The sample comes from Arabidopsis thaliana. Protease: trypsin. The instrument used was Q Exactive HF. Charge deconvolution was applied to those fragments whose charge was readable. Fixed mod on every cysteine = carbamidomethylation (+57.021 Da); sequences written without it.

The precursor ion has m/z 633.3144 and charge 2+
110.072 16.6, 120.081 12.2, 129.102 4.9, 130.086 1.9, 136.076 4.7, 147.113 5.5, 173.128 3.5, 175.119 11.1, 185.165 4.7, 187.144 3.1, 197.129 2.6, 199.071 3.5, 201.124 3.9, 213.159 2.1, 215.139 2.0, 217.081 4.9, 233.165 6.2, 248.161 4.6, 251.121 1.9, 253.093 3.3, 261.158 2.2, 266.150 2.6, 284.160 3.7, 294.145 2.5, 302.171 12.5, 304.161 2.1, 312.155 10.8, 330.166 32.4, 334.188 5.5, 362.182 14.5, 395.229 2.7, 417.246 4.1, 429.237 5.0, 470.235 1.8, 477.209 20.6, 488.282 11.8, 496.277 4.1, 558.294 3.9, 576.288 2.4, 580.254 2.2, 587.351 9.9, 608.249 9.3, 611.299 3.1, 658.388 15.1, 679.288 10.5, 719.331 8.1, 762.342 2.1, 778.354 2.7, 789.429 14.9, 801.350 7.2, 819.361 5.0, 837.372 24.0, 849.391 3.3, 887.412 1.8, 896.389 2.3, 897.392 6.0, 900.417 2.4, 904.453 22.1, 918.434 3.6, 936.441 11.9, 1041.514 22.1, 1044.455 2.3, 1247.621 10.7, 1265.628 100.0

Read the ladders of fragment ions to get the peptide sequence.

The precursor sits at m/z 633.3144 with charge 2+, so the neutral mass is 1264.614 Da.

Start at 19.018 (water plus a proton) and follow the y series from the C-terminus:
y1 175.119: +156.101 = R
y2 304.161: +129.042 = E
y3 417.246: +113.085 = L/I
y4 488.282: +71.036 = A
y5 587.351: +99.069 = V
y6 658.388: +71.037 = A
y7 789.429: +131.041 = M
y8 904.453: +115.024 = D
y9 1041.514: +137.061 = H
Whole peptide (MH+) minus the last y ion: 224.11 = perhaps H + S (order unknown)

Series: b; read from: N-terminus; start: a proton (1.007):
b(n) 362.182: +361.175 = a stretch of undetermined residues
b(n) 477.209: +115.027 = D
b(n) 608.249: +131.040 = M
b(n) 679.288: +71.039 = A
b(n) 778.354: +99.066 = V
b(n) 849.391: +71.037 = A
Remainder from the last b ion to MH+ minus water: 398.22 = a stretch of undetermined residues

These singly charged ions give only part of the sequence: [gap 224.11]HDMAVALER. L stands for leucine or isoleucine, which have the same mass.

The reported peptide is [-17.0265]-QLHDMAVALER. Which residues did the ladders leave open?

224.11: [-17.0265]-QL, 224.116 by calculation
Whole peptide: calculated 1264.623 Da, measured 1264.614.

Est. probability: 90%
Fragment matches: H immonium at 110.072, y1 at 175.119, a2 at 197.129, y2 at 304.161, a3 at 334.188, b3 at 362.182, y3 at 417.246, b4 at 477.209, y4 at 488.282, a5 at 580.254, y5 at 587.351, b5 at 608.249, y6 at 658.388, b6 at 679.288, b7 at 778.354, y7 at 789.429, b8 at 849.391, y8 at 904.453, y9 at 1041.514, precursor at 1265.628